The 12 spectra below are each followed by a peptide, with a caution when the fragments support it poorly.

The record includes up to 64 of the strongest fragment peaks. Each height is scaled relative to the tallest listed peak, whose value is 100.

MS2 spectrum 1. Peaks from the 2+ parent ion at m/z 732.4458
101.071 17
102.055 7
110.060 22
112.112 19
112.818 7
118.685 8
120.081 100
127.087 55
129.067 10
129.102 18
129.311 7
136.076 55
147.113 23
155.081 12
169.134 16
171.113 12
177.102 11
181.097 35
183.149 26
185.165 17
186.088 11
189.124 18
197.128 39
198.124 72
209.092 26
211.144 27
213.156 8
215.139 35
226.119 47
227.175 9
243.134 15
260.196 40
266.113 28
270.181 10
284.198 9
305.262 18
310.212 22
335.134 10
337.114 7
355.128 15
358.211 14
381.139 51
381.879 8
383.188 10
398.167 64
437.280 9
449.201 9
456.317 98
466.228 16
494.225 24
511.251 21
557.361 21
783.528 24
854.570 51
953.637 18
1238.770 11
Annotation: y(1) +K 147.113; y(2) +I 260.196; y(4) +PV 456.317; y(5) +T 557.361; y(7) +LL 783.528; y(8) +A 854.570; y(9) +V 953.637; y(12) +GDL 1238.770; b(1) +(+26)-Q 155.081; b(2) +A 226.119; b(4) +GD 398.167; b(5) +L 511.251; y(1)-H2O 129.102; b(2)-NH3 209.092; b(3)-NH3 266.113; b(4)-NH3 381.139; b(5)-NH3 494.225; a(1) 127.087; a(2) 198.124; int AG 129.067; int PV-CO 169.134; int VA 171.113; int PV 197.128; int LT 215.139; int LL 227.175; int LVA 284.198; int PVI 310.212; Q immonium 101.071
Top hit: (+26)-QAGDLVALLTPVIK (0.85); alternatively something unlisted (0.15)
Bonds covered: 10 of 13
Taxon: Cupriavidus necator
Residues the ladder does not order: G3-D4, P11-V12

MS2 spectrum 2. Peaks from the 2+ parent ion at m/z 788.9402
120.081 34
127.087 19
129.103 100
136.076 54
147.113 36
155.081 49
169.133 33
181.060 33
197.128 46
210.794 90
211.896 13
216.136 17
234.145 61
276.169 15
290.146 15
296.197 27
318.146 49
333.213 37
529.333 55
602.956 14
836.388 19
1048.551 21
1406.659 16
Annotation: y(1) +K 147.113; y(2) +S 234.145; y(3) +V 333.213; y(5) +PV 529.333; b(2) +(+26)-AG 155.081; b(3) +Y 318.146; b(7) 836.388; b(9) +IV 1048.551; y(1)-H2O 129.103; y(2)-H2O 216.136; a(2) 127.087; a(3) 290.146; int VP-CO 169.133; int VP 197.128; int FK 276.169; int VPV 296.197; F immonium 120.081; Y immonium 136.076
Top hit: (+26)-AGYFKDQIVPVVSK (0.85); alternatively something unlisted (0.15)
Bonds covered: 7 of 13
Taxon: Cupriavidus necator
Residues the ladder does not order: A1-G2, F4-Q7, I8-V9, P10-V11

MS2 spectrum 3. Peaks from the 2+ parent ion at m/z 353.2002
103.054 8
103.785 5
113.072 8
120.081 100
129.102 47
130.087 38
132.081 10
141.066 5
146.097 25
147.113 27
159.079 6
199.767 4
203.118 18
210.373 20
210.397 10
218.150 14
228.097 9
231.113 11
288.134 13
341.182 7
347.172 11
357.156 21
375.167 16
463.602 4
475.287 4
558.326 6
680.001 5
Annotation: y(1) +K 147.113; y(2) +A 218.150; y(5) +GSL 475.287; b(2) +(+26)-FG 231.113; b(3) +G 288.134; b(4) +S 375.167; y(1)-H2O 129.102; y(1)-NH3 130.087; b(4)-H2O 357.156; a(1) 146.097; a(2) 203.118; a(4) 347.172; F immonium 120.081
Top hit: (+26)-FGGSLAK (0.85); alternatively something unlisted (0.15)
Bonds covered: 5 of 6
Taxon: Cupriavidus necator
Residues the ladder does not order: F1-G2

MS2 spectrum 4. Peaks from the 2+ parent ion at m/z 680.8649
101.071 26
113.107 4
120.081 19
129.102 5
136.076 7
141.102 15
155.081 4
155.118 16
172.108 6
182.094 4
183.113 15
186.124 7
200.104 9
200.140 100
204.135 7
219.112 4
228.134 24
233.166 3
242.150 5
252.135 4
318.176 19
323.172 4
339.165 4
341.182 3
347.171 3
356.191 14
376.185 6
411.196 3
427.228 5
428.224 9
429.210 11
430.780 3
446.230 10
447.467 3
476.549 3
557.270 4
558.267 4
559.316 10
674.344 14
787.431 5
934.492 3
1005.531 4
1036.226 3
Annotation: -
Top hit: unknown

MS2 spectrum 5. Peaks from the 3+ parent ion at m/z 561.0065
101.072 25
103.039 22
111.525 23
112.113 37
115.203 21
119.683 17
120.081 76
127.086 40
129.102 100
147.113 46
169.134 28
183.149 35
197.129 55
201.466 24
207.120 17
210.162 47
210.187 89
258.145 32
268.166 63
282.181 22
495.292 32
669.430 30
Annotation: y(1) +K 147.113; y(6) 669.430; b(2) +(+26)-IG 197.129; b(3) +A 268.166; b(5) +LN 495.292; y(1)-H2O 129.102; y(2)-NH3 258.145; a(1) 112.113; a(2) 169.134; int PIA 282.181; Q immonium 101.072; F immonium 120.081
Top hit: (+26)-IGALNFLEKPIALQK (0.40); alternatively something unlisted (0.60)

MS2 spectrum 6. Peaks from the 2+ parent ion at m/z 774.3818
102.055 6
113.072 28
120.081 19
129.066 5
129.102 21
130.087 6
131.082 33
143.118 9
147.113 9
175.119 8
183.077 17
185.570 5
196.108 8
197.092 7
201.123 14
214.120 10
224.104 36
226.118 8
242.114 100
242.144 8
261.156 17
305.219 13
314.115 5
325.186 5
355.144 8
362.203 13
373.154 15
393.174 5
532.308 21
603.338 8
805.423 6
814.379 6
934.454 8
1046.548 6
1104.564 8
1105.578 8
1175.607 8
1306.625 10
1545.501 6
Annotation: y(1) +K 147.113; y(2) +N 261.156; y(3) +T 362.203; y(5) +GL 532.308; y(6) +A 603.338; y(8) +AM 805.423; y(9) +E 934.454; y(11) +GL 1104.564; y(12) +A 1175.607; b(2) +(ac)-AQ 242.114; b(3) +M 373.154; b(8) 814.379; y(1)-H2O 129.102; y(1)-NH3 130.087; b(2)-H2O 224.104; b(3)-H2O 355.144; a(2) 214.120; int AG 129.066; E immonium 102.055
Top hit: (ac)-AQMAGLEAMAGLTNK (0.80); alternatively something unlisted (0.20)

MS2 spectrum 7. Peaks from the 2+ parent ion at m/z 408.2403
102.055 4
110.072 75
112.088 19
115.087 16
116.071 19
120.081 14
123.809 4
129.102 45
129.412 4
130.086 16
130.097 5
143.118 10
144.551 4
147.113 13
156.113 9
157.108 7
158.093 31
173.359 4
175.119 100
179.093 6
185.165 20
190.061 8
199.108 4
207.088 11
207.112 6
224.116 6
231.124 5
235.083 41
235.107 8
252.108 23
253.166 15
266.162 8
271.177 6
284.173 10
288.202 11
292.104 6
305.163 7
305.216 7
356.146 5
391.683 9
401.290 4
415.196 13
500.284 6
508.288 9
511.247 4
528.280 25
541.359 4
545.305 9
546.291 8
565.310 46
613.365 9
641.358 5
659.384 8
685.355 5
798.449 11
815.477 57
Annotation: y(1) +R 175.119; y(2) +I 288.202; y(4) +QQ(deam) 545.305; b(3) +KAA 271.177; b(5) +QQ(deam) 528.280; b(6) +I 641.358; y(1)-H2O 157.108; y(1)-NH3 158.093; b(3)-H2O 253.166; b(5)-NH3 511.247; a(5) 500.284; a(6) 613.365; precursor 815.477; R-NH3 immonium 112.088
Top hit: KAAQQ(deam)IR (0.55); alternatively KAAQ(deam)QIR (0.30); alternatively something unlisted (0.15)
These differ only in where the modification sits.
Taxon: Cupriavidus necator

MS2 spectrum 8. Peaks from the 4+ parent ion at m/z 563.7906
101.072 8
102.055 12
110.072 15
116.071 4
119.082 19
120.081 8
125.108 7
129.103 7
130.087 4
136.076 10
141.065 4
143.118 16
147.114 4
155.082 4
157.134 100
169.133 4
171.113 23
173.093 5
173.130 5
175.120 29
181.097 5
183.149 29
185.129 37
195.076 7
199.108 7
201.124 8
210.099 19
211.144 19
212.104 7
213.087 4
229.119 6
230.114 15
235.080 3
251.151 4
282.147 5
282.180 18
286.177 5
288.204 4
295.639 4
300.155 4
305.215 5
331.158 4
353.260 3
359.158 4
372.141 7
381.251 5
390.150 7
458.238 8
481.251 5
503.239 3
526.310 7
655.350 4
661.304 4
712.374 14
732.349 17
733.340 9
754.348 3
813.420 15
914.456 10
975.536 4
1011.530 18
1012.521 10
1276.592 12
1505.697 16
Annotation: y(1) +R 175.120; y(2) +L 288.204; y(4) +TH 526.310; y(5) +E 655.350; y(6) +G 712.374; y(7) +T 813.420; y(8) +T 914.456; y(9) +P 1011.530; b(3) +HDH 390.150; b(4) +L 503.239; b(5)++ +S 295.639; b(6) +A 661.304; b(6)++ 331.158; b(7) +A 732.349; b(2)-H2O 235.080; b(3)-H2O 372.141; int SAA-H2O 212.104; int SAA 230.114; int AVE-H2O 282.147; int APL 282.180; int AVE 300.155; int PLAV 381.251; E immonium 102.055; H immonium 110.072
Top hit: HDHLSAAPLAVEPTTGETHLR (0.99)
Bonds covered: 13 of 20
Taxon: Cupriavidus necator
Residues the ladder does not order: H1-H3, P8-E12, T18-H19

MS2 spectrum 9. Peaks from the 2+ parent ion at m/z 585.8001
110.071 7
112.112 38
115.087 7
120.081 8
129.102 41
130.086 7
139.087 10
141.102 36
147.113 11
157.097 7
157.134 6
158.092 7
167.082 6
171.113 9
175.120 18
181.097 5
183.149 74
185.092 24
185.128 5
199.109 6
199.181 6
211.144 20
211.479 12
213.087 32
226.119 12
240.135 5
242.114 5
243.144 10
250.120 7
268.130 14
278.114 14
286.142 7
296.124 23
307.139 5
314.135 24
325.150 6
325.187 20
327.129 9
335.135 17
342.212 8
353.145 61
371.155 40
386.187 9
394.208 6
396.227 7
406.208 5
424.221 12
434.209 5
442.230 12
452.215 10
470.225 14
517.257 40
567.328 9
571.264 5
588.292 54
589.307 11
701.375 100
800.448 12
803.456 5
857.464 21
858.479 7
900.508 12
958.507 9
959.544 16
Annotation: y(1) +R 175.120; y(5) 517.257; y(6) +A 588.292; y(7) +I 701.375; y(8) +V 800.448; y(9) +G 857.464; y(10) +T 958.507; b(2) +(+26)-EG 213.087; b(3) +T 314.135; b(4) +G 371.155; b(5) +V 470.225; y(1)-NH3 158.092; y(3)-NH3 386.187; y(6)-NH3 571.264; b(3)-H2O 296.124; b(4)-H2O 353.145; b(5)-H2O 452.215; a(2) 185.092; a(3) 286.142; a(5) 442.230; int GV-CO 129.102; int GV 157.097; int IA-CO 157.134; int IA 185.128
Top hit: (+26)-EGTGVIAGGPMR (0.90)
Bonds covered: 7 of 11
Taxon: Cupriavidus necator
Residues the ladder does not order: E1-G2, G8-M11

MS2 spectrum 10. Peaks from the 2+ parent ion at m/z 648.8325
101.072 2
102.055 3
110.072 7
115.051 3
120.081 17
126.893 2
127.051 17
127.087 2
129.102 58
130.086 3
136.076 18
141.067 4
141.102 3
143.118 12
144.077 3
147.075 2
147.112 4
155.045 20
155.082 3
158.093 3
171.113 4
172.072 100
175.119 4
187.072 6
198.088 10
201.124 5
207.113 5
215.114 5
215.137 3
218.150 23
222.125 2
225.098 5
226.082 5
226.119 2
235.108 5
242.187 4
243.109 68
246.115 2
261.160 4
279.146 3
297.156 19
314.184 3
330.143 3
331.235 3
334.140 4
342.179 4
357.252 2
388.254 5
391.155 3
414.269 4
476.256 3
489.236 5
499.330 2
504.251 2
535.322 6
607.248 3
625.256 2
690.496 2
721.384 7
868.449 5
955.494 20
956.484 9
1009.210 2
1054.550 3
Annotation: y(2) +KA 218.150; y(3) +L 331.235; y(4) +G 388.254; y(5) +F 535.322; y(7) +GE 721.384; y(8) +F 868.449; y(9) +S 955.494; y(10) +V 1054.550; b(2) +GN 172.072; b(3) +A 243.109; b(4) +V 342.179; y(2)-NH3 201.124; b(2)-NH3 155.045; b(3)-H2O 225.098; b(3)-NH3 226.082; a(2) 144.077; a(3) 215.114; a(4) 314.184; int AV-CO 143.118; int AV 171.113; int GE 187.072; int SF-CO 207.113; int SF 235.108; int LK 242.187; int FGE 334.140; E immonium 102.055; F immonium 120.081
Top hit: GNAVSFGEFGLKA (0.99)
Bonds covered: 9 of 12
Taxon: Cupriavidus necator
Residues the ladder does not order: G1-N2, G7-E8, K12-A13

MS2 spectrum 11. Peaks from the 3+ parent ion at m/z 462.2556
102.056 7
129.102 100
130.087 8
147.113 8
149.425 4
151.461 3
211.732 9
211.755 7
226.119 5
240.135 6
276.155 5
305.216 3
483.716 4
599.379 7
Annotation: y(1) +K 147.113; y(2) +E 276.155; y(1)-H2O 129.102; y(1)-NH3 130.087; b(2)-NH3 226.119; E immonium 102.056
Top hit: KNSTIHLLSGGEK at M+1 (0.50); alternatively KN(deam)STIHLLSGGEK (0.10); alternatively something unlisted (0.40)
The 1 Da shift has two readings: isotope or deamidation.

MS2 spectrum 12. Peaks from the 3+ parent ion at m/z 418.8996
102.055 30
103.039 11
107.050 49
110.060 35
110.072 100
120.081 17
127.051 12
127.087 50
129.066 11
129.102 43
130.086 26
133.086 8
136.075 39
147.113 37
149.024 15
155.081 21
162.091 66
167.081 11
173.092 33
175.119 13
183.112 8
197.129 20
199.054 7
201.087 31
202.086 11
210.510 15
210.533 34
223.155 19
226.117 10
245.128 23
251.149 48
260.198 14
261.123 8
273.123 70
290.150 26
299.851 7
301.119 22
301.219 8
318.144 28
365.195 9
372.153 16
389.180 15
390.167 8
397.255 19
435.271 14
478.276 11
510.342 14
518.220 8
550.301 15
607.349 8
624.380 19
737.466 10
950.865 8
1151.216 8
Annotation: y(1) +K 147.113; y(2) +L 260.198; y(3) +H 397.255; y(4) +L 510.342; y(5) +N 624.380; y(6) +I 737.466; b(1) +(+26)-Q 155.081; b(2) +Y 318.144; b(3) +A 389.180; b(4) +E 518.220; y(1)-H2O 129.102; y(1)-NH3 130.086; y(5)-NH3 607.349; b(2)-NH3 301.119; b(3)-NH3 372.153; a(1) 127.087; a(2) 290.150; int NLH 365.195; int INLH 478.276; E immonium 102.055; H immonium 110.072; Y immonium 136.075
Top hit: (+26)-QYAEINLHLK (0.85); alternatively something unlisted (0.15)
Bonds covered: 9 of 9
Taxon: Cupriavidus necator
Residues the ladder does not order: none

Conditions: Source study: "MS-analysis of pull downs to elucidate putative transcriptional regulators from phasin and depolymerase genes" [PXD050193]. The sample under study is from Cupriavidus necator H16. Digestion enzyme: trypsin. Analysis was carried out on Q Exactive HF. The software merged each recognised isotope cluster into one peak at charge 1.